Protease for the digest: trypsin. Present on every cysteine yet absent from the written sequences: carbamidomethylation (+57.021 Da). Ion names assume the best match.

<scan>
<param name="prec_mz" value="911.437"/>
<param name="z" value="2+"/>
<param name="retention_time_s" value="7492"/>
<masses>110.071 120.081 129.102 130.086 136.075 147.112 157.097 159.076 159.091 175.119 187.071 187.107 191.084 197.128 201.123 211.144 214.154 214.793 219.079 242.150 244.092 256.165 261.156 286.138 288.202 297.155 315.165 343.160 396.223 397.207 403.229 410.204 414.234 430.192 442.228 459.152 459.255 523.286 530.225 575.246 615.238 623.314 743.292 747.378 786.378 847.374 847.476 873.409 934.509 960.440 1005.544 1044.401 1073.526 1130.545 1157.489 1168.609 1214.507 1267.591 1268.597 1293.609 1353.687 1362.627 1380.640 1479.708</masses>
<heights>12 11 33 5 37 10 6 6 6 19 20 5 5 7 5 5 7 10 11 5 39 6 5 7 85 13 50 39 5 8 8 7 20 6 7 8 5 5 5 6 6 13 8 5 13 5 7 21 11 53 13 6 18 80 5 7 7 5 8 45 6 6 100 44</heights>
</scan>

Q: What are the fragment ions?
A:
- 175.12: y1
- 288.20: y2
- 403.23: y3
- 623.31: y5
- 786.38: y6
- 873.41: y7
- 960.44: y8
- 1073.53: y9
- 1130.55: y10
- 1293.61: y11
- 1380.64: y12
- 1479.71: y13
- 187.07: b2
- 244.09: b3
- 343.16: b4
- 442.23: b5
- 1362.63: y12-H2O
- 159.08: a2
- 315.17: a4
- 414.23: a5
- 129.10: internal GV-CO
- 157.10: internal GV
- 187.11: internal VS
- 201.12: internal LS
- 256.17: internal GVV
- 286.14: internal EGV
- 136.08: immonium Y

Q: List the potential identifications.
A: GEGVVSYGLSSYGYDIR - 99%

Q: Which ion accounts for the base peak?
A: m/z 1380.640: y12, the last 12 residues (SYGLSSYGYDIR), charge 1+.

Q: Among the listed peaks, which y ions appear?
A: y1, y2, y3, y5, y6, y7, y8, y9, y10, y11, y12 and y13.